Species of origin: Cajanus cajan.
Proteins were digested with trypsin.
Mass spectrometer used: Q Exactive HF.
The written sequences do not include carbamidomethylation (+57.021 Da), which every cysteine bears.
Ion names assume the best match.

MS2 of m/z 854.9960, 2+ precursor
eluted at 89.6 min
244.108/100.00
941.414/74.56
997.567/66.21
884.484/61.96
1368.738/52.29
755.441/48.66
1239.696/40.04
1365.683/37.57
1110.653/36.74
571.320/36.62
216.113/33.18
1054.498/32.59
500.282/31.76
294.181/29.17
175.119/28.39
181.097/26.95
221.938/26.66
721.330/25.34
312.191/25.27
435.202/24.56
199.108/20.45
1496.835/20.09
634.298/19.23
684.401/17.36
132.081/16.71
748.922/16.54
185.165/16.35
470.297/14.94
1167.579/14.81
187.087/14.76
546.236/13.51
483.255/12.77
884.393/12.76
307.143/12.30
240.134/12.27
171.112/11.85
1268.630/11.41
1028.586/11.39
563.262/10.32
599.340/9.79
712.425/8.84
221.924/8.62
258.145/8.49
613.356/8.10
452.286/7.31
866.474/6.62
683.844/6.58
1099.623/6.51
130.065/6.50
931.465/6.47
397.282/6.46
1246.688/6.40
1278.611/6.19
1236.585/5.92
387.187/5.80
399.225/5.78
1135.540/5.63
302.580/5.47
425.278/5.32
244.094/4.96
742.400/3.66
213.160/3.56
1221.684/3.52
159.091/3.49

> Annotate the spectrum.
- y1, 175.119
- a2, 185.165
- b2, 213.160
- KE-H2O internal, 240.134
- KE internal, 258.145
- KEE internal, 387.187
- b4-H2O, 452.286
- b4, 470.297
- y4-NH3, 483.255
- y4, 500.282
- y5, 571.320
- b5, 599.340
- y6, 684.401
- b6, 712.425
- y13(2+), 748.922
- y7, 755.441
- y8-H2O, 866.474
- y8, 884.484
- y9, 997.567
- y10, 1110.653
- y11-H2O, 1221.684
- y11, 1239.696
- y12, 1368.738
- y13, 1496.835

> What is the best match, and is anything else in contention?
VIKEELLEAIAPLDR
Est. probability: 99%

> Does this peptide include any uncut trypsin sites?
1 in total, after K3.